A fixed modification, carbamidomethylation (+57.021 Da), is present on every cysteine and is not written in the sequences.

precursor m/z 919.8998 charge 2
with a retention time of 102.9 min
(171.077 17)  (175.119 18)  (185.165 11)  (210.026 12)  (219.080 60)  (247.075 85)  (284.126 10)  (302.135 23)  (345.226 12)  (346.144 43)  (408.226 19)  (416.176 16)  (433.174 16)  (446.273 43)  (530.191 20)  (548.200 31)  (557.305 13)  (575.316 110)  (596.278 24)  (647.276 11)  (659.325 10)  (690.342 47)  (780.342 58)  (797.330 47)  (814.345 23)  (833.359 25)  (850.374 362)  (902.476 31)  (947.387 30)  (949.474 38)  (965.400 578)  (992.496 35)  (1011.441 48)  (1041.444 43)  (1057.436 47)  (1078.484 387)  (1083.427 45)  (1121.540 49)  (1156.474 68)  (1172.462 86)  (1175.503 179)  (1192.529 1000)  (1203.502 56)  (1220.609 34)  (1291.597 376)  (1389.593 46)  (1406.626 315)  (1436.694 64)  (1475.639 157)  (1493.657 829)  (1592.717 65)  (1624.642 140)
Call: DMVSDVNLDCDETGLR, 0.99
PTMs: only the fixed ones | Chemical formula: C72H119N21O31S2 | Monoisotopic mass: 1837.7822 Da | Error: +1.5 ppm | Matched intensity: 83% | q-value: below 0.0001 | Source protein: DNA sliding clamp PCNA (BN1205_004340, B9PPR0) | Residues: 21-36 | Organism: Toxoplasma gondii
Annotation: 175.119 = y1, 219.080 = a2, 247.075 = b2, 284.126 = int. VSD-H2O, 302.135 = int. VSD, 345.226 = y3, 346.144 = b3, 416.176 = int. SDVN, 433.174 = b4, 446.273 = y4, 530.191 = b5-H2O, 548.200 = b5, 557.305 = y5-H2O, 575.316 = y5, 647.276 = b6, 690.342 = y6, 850.374 = y7, 947.387 = y8-H2O, 965.400 = y8, 1078.484 = y9, 1175.503 = y10-NH3, 1192.529 = y10, 1291.597 = y11, 1389.593 = y12-NH3, 1406.626 = y12, 1475.639 = y13-H2O, 1493.657 = y13, 1592.717 = y14

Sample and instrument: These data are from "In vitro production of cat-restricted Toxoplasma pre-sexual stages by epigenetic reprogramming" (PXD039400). Organisms in this study: Homo sapiens and Toxoplasma gondii RH. Peptides were generated by digestion with trypsin. Which instrument? Q Exactive HF.